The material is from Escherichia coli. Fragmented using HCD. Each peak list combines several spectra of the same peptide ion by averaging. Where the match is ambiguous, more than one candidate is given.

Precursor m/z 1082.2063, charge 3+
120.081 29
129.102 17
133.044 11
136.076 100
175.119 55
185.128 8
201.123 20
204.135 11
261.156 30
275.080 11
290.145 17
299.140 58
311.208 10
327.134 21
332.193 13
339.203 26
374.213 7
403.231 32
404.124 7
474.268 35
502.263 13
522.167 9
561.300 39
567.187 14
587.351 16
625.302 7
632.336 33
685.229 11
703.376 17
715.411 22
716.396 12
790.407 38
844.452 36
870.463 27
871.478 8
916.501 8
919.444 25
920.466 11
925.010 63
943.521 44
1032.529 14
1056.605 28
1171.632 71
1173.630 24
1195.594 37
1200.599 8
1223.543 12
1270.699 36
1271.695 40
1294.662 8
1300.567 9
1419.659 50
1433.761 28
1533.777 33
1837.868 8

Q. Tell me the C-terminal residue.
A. Lysine (K)

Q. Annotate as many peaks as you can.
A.
120.081 immonium F
129.102 y1-H2O
136.076 immonium Y
185.128 b2
204.135 y2
261.156 y3
332.193 y4
339.203 int. PAAV
403.231 y5
502.263 int. PAAVY
561.300 y7
632.336 y8
703.376 y9
790.407 y10
919.444 y11
1032.529 y12
1195.594 y13
1294.662 y14
1300.567 b13
1533.777 y17

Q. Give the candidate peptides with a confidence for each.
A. {"ALTTDSM[+15.9949]SSVFSGLVGAAPAAVYIESAAGTAAGGK": 0.99}

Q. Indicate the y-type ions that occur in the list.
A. y2, y3, y4, y5, y7, y8, y9, y10, y11, y12, y13, y14 and y17.